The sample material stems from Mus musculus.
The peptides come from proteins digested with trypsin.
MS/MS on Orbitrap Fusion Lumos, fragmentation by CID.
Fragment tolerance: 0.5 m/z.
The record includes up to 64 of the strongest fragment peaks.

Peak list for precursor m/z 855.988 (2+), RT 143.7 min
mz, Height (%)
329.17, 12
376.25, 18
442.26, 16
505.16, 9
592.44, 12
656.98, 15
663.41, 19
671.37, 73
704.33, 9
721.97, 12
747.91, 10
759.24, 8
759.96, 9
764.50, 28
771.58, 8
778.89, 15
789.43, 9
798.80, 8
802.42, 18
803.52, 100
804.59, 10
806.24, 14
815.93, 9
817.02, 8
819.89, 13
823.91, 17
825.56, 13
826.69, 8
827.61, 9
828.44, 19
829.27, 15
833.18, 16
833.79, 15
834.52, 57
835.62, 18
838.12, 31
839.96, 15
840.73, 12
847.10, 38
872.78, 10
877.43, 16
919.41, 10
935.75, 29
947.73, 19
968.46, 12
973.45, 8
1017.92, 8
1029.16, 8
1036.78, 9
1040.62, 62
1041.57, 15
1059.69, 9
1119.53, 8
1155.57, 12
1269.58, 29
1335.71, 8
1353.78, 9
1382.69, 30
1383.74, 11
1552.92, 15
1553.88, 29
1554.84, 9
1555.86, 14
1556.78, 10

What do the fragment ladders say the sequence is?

The precursor ion at m/z 855.988 carries charge 2+, so its neutral mass is 1709.961 Da.

Start at 19.018 (water plus a proton) and follow the y series from the C-terminus:
y1 376.25: +357.23 = K(+229.16)
y2 505.16: +128.91 = E
y3 592.44: +87.28 = S
y4 663.41: +70.97 = A
y5 764.50: +101.09 = T
y6 877.43: +112.93 = L/I
y7 1040.62: +163.19 = Y
y8 1155.57: +114.95 = D
y9 1269.58: +114.01 = N
y10 1382.69: +113.11 = L/I
Difference between MH+ and the last y ion: 328.28 = V with the terminal +229.16

b series from the N-terminal end, starting value H+ (1.007):
b1 329.17: +328.16 = V with the terminal +229.16
b2 442.26: +113.09 = L/I
b4 671.37: +229.11 = possibly D + N, or Q + T (order not shown)
b5 834.52: +163.15 = Y
b 1119.53: +285.01 = possibly E + R, or V + W (order not shown)
b 1335.71: +216.18 = possibly D + T, or E + S (order not shown)
From the end of the b ladder to the whole peptide (MH+, less water): 357.25 = K(+229.16)

The matching sequence is [TMT6plex]-VINDYLTASEK[TMT6plex], which has a calculated mass of 1709.961 Da. The ladders do not distinguish L from I.

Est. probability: 0.99
Fragment ions:
671.37: b4
1040.62: y7
834.52: b5
847.10: p-H2O^2
1382.69: y10
1269.58: y9
764.50: y5
663.41: y4
376.25: y1
835.62: b5 13C
877.43: y6
442.26: b2
1041.57: y7 13C
592.44: y3
1155.57: y8
329.17: b1
1383.74: y10 13C
505.16: y2
1335.71: b10
1119.53: b8